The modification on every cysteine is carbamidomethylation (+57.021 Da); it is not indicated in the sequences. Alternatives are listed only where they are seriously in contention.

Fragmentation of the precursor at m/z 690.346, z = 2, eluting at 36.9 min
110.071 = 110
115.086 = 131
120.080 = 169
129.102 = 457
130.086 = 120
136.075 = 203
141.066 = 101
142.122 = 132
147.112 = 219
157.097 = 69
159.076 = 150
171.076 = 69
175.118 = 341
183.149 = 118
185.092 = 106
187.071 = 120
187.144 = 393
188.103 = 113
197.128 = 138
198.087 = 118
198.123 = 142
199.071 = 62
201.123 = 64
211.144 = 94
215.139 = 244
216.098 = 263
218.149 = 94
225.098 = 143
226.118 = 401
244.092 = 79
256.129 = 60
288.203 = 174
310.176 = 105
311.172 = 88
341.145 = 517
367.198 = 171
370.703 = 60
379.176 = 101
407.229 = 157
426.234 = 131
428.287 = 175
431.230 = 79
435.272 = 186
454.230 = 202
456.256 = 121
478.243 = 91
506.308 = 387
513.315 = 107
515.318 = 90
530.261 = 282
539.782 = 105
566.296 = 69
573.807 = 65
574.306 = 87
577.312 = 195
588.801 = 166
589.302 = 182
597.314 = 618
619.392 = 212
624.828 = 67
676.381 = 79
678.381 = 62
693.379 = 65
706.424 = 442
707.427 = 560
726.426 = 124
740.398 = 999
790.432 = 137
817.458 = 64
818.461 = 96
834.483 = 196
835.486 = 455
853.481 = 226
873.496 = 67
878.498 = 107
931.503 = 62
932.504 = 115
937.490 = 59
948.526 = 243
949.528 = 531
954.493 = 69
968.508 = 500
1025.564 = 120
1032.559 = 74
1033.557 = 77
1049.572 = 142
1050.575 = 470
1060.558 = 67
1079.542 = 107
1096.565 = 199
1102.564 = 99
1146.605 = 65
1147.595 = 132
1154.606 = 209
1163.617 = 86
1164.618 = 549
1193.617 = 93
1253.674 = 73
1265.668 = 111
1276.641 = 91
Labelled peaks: 129.102 is y1-H2O, 130.086 is y1-NH3, 136.075 is immonium Y, 147.112 is y1, 159.076 is a2, 187.071 is b2, 256.129 is a3, 310.176 is y2, 341.145 is PQD internal, 367.198 is y3, 370.703 is y6++, 431.230 is PIYG internal, 454.230 is PQDI internal, 530.261 is y4, 539.782 is y9-H2O++, 588.801 is y10-NH3++, 589.302 is y10-NH3++ iso1, 597.314 is y10++, 740.398 is y6, 853.481 is y7, 968.508 is y8, 1079.542 is y9-NH3, 1096.565 is y9, 1193.617 is y10
Peptide call: GEPQDIPIYGYK, about even; GEPQDLPIYGYK, about even
The sequence fits with Ile and with Leu.
Precursor neutral mass: 1378.677 Da

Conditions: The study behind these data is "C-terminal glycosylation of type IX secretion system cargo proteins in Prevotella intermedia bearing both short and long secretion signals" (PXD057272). This one is from Prevotella intermedia ATCC 25611 = DSM 20706. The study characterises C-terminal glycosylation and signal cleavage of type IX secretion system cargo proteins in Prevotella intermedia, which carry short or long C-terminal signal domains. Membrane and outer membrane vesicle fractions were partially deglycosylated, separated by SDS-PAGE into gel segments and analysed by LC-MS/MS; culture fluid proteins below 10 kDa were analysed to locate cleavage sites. Conditions of this sample: strain: ATCC 25611; medium: brain-heart infusion and tryptic soy broth with hemin, vitamin K and cysteine; time: 24 h growth. The digest was prepared with trypsin. Acquisition was done on Orbitrap Fusion Lumos.